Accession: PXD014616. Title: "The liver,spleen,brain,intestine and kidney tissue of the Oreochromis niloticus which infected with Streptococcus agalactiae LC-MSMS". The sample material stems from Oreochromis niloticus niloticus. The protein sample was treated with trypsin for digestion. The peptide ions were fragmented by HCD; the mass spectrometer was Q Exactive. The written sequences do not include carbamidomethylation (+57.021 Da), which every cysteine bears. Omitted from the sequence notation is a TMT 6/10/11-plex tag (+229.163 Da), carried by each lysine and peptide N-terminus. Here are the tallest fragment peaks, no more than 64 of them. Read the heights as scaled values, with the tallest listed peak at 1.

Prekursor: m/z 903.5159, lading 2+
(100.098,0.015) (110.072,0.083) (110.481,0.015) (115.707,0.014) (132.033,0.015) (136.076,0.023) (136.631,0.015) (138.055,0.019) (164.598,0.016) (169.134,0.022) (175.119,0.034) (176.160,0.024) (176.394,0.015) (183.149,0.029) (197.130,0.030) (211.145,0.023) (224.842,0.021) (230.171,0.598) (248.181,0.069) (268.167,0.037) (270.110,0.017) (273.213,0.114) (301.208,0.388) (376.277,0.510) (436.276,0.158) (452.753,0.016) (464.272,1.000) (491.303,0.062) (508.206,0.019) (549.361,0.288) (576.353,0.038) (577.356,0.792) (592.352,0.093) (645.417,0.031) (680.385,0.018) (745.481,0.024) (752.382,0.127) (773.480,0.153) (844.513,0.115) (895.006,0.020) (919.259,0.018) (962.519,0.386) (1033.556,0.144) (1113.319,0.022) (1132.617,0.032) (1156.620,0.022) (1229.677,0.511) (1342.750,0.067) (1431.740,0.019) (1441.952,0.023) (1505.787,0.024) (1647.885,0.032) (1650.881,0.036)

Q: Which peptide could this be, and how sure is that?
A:
* AYIPVAPICTDK (99%)

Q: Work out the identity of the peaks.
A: y1 +K = 376.277, y2 +D = 491.303, y3 +T = 592.352, y4 +C = 752.382, y6 +PI = 962.519, y7 +A = 1033.556, y8 +V = 1132.617, y9 +P = 1229.677, y10 +I = 1342.750, b1 +A = 301.208, b2 +Y = 464.272, b3 +I = 577.356, b5 +PV = 773.480, b6 +A = 844.513, a1 = 273.213, a2 = 436.276, a3 = 549.361, a5 = 745.481, precursor-NH3++ = 895.006, internal-PV-CO = 169.134, internal-IP-CO = 183.149, internal-PV = 197.130, internal-IP = 211.145, internal-PVA = 268.167, Y immonium = 136.076, tag ion = 230.171

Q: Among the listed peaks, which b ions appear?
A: b1, b2, b3, b5 and b6.

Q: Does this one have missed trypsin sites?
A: Count: 0.

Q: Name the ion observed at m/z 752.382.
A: It is y4 at m/z 752.382: the last 4 residues (CTDK), charge 1+.

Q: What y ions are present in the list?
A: y1, y2, y3, y4, y6, y7, y8, y9 and y10.